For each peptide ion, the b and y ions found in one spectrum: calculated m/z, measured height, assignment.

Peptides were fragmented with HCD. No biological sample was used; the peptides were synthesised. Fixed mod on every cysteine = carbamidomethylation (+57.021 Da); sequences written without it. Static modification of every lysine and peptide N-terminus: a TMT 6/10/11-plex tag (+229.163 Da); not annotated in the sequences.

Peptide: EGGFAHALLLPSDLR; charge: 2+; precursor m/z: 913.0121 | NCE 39
175.119, 31 (y1)
288.203, 100 (y2)
359.213, 18 (b1)
450.232, 20 (b7²⁺)
473.256, 10 (b3)
506.774, 23 (b8²⁺)
563.316, 11 (b9²⁺)
587.315, 12 (y5)
620.324, 19 (b4)
691.361, 31 (b5)
700.399, 11 (y6)
813.483, 12 (y7)
828.420, 25 (b6)
899.457, 24 (b7)
997.604, 18 (y9)
1012.541, 20 (b8)
1125.625, 13 (b9)

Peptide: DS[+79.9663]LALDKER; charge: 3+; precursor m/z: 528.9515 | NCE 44
175.119, 100 (y1)
304.162, 7 (y2)
331.213, 94 (y3²⁺)
345.197, 47 (b1)
388.727, 12 (y4²⁺)
445.269, 7 (y5²⁺)
480.787, 11 (y6²⁺)
512.195, 5 (b2)
537.329, 11 (y7²⁺)
661.419, 6 (y3)
696.317, 5 (b4)
776.446, 4 (y4)
889.530, 3 (y5)
960.568, 4 (y6)

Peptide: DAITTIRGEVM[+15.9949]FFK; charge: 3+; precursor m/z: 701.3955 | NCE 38
345.197, 76 (b1)
376.276, 77 (y1)
416.234, 54 (b2)
500.803, 22 (b7²⁺)
523.344, 44 (y2)
529.318, 50 (b3)
593.835, 31 (b9²⁺)
630.366, 44 (b4)
643.369, 12 (b10²⁺)
670.413, 37 (y3)
731.414, 100 (b5)
844.498, 18 (b6)

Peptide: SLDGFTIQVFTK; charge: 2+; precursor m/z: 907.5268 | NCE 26
317.202, 8 (b1)
376.276, 27 (y1)
430.286, 11 (b2)
477.323, 19 (y2)
545.313, 100 (b3)
602.335, 7 (b4)
624.392, 30 (y3)
723.460, 13 (y4)
749.403, 19 (b5)
850.451, 15 (b6)
851.519, 28 (y5)
963.535, 22 (b7)
964.603, 12 (y6)
1065.651, 18 (y7)
1091.593, 17 (b8)
1190.662, 23 (b9)
1212.719, 4 (y8)
1269.740, 71 (y9)
1337.730, 12 (b10)
1384.767, 12 (y10)
1438.778, 11 (b11)
1497.851, 6 (y11)

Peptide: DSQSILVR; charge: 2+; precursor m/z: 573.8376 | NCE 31
175.119, 100 (y1)
274.187, 6 (y2)
345.197, 33 (b1)
387.271, 5 (y3)
432.229, 7 (b2)
500.355, 3 (y4)
560.288, 11 (b3)
587.388, 7 (y5)
647.320, 40 (b4)
715.446, 8 (y6)
760.404, 70 (b5)
802.478, 47 (y7)
873.488, 79 (b6)
972.556, 44 (b7)

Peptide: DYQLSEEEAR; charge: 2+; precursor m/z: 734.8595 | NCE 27
175.119, 50 (y1)
246.156, 50 (y2)
345.197, 50 (b1)
965.478, 50 (b6)
1094.520, 50 (b7)
1124.522, 50 (y9)
1223.563, 100 (b8)

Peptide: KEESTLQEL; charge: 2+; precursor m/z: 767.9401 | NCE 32
132.102, 5 (y1)
261.145, 1 (y2)
389.203, 4 (y3)
466.776, 7 (b4²⁺)
502.287, 1 (y4)
517.300, 33 (b5²⁺)
573.842, 45 (b6²⁺)
587.428, 3 (b1)
637.871, 100 (b7²⁺)
702.393, 86 (b8²⁺)
716.471, 3 (b2)
845.513, 3 (b3)
932.545, 3 (b4)
1033.593, 9 (b5)
1146.677, 12 (b6)
1274.736, 4 (b7)

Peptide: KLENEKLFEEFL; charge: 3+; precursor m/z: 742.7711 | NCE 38
132.102, 42 (y1)
279.170, 92 (y2)
294.218, 42 (b1²⁺)
350.760, 25 (b2²⁺)
415.281, 83 (b3²⁺)
472.302, 33 (b4²⁺)
536.824, 42 (b5²⁺)
587.428, 25 (b1)
715.453, 83 (b6²⁺)
771.995, 50 (b7²⁺)
829.555, 8 (b3)
845.529, 42 (b8²⁺)
910.050, 83 (b9²⁺)
974.572, 100 (b10²⁺)
1072.640, 8 (b5)
1154.666, 8 (y7)

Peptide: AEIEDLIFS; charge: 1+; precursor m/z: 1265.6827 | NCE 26
301.207, 2 (b1)
430.250, 6 (b2)
543.334, 9 (b3)
672.377, 13 (b4)
787.404, 54 (b5)
900.488, 64 (b6)
1013.572, 100 (b7)
1160.640, 45 (b8)

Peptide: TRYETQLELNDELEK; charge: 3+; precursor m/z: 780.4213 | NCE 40
376.276, 100 (y1)
390.216, 5 (b4²⁺)
440.740, 6 (b5²⁺)
487.319, 15 (b2)
504.769, 48 (b6²⁺)
561.311, 27 (b7²⁺)
618.402, 33 (y3)
625.833, 63 (b8²⁺)
682.375, 9 (b9²⁺)
730.396, 15 (y10²⁺)
739.396, 10 (b10²⁺)
747.445, 22 (y4)
779.425, 9 (b4)
796.910, 15 (b11²⁺)
861.431, 8 (b12²⁺)
862.472, 23 (y5)
880.473, 8 (b5)
976.515, 17 (y6)
1008.531, 23 (b6)
1089.599, 10 (y7)
1121.615, 10 (b7)
1250.658, 23 (b8)

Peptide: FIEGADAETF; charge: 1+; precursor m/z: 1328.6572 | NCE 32
267.134, 1 (y2)
377.239, 48 (b1)
490.323, 34 (b2)
619.365, 49 (b3)
676.387, 24 (b4)
747.424, 22 (b5)
862.451, 100 (b6)
933.488, 30 (b7)
952.426, 1 (y9)
1062.531, 43 (b8)
1163.578, 15 (b9)

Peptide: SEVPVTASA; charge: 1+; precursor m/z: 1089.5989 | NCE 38
177.087, 3 (y2)
317.202, 11 (b1)
349.172, 1 (y4)
446.245, 100 (b2)
545.313, 42 (b3)
642.366, 9 (b4)
741.434, 7 (b5)
842.482, 4 (b6)
913.519, 2 (b7)

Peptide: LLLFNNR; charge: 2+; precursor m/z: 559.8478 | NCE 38
175.119, 67 (y1)
289.162, 11 (y2)
343.254, 82 (b1)
403.205, 9 (y3)
456.338, 87 (b2)
550.273, 19 (y4)
569.422, 100 (b3)
663.357, 23 (y5)
716.491, 28 (b4)
776.441, 39 (y6)
830.534, 16 (b5)